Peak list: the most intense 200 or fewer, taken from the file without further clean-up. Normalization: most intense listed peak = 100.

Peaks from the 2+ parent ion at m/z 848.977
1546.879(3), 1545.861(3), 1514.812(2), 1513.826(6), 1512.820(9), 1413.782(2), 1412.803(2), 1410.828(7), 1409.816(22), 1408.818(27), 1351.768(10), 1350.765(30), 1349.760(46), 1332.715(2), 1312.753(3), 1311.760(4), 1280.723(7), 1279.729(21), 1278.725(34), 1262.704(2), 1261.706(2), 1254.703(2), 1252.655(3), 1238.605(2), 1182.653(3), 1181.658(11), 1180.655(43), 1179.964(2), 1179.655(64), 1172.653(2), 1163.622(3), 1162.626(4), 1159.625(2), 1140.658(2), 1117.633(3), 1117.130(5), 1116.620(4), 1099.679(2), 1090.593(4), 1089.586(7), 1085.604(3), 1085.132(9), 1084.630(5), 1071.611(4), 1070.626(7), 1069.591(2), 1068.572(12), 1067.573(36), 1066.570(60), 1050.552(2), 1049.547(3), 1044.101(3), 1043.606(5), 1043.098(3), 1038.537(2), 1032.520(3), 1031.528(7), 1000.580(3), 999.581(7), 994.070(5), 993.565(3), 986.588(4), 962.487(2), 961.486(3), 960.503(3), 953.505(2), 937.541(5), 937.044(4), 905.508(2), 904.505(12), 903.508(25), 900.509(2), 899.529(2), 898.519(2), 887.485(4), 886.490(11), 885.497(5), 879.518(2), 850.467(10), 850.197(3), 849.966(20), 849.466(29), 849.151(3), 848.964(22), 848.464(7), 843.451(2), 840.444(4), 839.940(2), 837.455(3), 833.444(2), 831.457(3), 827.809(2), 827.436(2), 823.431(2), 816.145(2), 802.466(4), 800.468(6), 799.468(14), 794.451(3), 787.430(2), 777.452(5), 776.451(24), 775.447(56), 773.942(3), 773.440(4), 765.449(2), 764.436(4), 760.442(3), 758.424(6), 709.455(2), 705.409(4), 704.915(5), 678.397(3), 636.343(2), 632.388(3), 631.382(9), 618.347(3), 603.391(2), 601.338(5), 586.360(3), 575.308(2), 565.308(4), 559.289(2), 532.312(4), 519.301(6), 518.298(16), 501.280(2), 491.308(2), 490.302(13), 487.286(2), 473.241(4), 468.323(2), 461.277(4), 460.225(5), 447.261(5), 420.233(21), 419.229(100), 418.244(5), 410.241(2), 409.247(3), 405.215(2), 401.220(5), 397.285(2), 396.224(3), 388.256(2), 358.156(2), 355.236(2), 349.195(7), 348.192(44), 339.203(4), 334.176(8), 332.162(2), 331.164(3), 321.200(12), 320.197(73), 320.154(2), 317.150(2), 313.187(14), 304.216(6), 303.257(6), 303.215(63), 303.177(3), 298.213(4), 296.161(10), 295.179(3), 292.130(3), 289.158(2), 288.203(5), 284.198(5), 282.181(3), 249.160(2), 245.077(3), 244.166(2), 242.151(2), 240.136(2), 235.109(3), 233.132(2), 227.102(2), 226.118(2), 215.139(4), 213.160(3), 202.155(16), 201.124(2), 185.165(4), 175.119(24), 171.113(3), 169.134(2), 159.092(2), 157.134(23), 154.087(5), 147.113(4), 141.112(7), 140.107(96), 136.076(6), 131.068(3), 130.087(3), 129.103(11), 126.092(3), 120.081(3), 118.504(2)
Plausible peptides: {"K(prop)YAVLYQPLFDKR": "90%"}
Modified residues: propionylation on K1
Calculated monoisotopic mass: 1695.9348 Da
Intensity explained: 61%
Cleavages seen: 12 of 12
Protein: Nucleosome assembly protein 1-like 1 (NAP1L1, P55209)
Protein positions: 105-117
Precursor neutral mass: 1695.939 Da
Labelled peaks:
120.081,Imm-F
136.076,Imm-Y
157.134,a1
171.113,internal AV
175.119,y1
185.165,internal VL-28
213.160,internal VL
226.118,internal QP
235.109,internal YA
284.198,internal AVL
292.130,internal YQ
303.215,y2
304.216,y2 isotope
320.197,a2
321.200,a2 isotope
331.164,b2-17
334.176,internal YAV
339.203,internal QPL
348.192,b2
349.195,b2 isotope
401.220,b3-18
405.215,internal LYQ
418.244,y3
419.229,b3
420.233,b3 isotope
447.261,internal YAVL
473.241,internal PLFD
490.302,a4
491.308,a4 isotope
518.298,b4
519.301,b4 isotope
565.308,y4
601.338,internal PLFDK
603.391,a5
631.382,b5
632.388,b5 isotope
678.397,y5
758.424,y6-17
775.447,y6
776.451,y6 isotope
777.452,y6 2nd isotope
794.451,b6
885.497,y7-18
903.508,y7
904.505,y7 isotope
905.508,y7 2nd isotope
1049.547,y8-17
1050.552,y8-17 isotope
1066.570,y8
1067.573,y8 isotope
1068.572,y8 2nd isotope
1162.626,y9-17
1163.622,y9-17 isotope
1179.655,y9
1180.655,y9 isotope
1181.658,y9 2nd isotope
1182.653,y9 3rd isotope
1261.706,b10-18
1262.704,b10-18 isotope
1278.725,y10
1279.729,y10 isotope
1280.723,y10 2nd isotope
1349.760,y11
1350.765,y11 isotope
1351.768,y11 2nd isotope
1512.820,y12
1513.826,y12 isotope

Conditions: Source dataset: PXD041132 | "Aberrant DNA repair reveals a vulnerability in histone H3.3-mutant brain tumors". Species sampled: Homo sapiens. The sample: strain: U2OS; material: cells (histone gel bands from total extract). Digestion was done with trypsin. Acquisition details: instrument Q Exactive HF, fragmentation HCD.